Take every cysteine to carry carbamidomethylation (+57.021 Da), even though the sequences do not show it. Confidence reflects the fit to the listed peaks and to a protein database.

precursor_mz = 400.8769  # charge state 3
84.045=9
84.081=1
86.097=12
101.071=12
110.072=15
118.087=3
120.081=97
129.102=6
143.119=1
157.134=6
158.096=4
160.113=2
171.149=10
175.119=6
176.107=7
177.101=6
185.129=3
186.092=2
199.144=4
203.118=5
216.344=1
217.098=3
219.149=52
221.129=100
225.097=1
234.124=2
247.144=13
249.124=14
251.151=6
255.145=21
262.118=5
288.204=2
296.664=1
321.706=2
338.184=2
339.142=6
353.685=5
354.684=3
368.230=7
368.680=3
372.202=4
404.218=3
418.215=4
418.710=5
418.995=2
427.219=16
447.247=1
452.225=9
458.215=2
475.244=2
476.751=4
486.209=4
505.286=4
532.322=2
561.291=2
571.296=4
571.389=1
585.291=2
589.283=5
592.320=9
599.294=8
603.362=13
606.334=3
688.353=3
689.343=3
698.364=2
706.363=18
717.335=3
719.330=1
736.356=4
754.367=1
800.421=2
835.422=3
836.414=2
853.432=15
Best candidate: TFVFNSHLHV
P(correct): 99%
Monoisotopic mass: 1199.6087 Da | Mass error: +0.1 ppm | Intensity explained: 74% | Bonds covered: 8 of 9 | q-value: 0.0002 | Measured neutral mass: 1199.609 Da
Peak assignments:
mz,ion
86.097,imm. L/I
110.072,imm. H
118.087,y1
120.081,imm. F
219.149,internal-FV-28
221.129,a2
225.097,internal-SH
234.124,internal-FN-28
247.144,internal-FV
249.124,b2
251.151,internal-HL
255.145,y2
262.118,internal-FN
296.664,y5^2
338.184,internal-SHL
339.142,internal-NSH
353.685,y6^2
368.230,y3
418.215,y7-18^2
418.710,y7-17^2
427.219,y7^2
452.225,internal-NSHL
475.244,internal-SHLH
476.751,y8^2
486.209,internal-FNSH
505.286,y4
592.320,y5
688.353,y6-18
689.343,y6-17
706.363,y6
835.422,y7-18
853.432,y7

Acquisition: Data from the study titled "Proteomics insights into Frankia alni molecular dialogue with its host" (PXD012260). Derived from Frankia alni ACN14a. Sample details: strain: ACN14a. Proteolysis was carried out with trypsin. Note that the instrument was Q Exactive.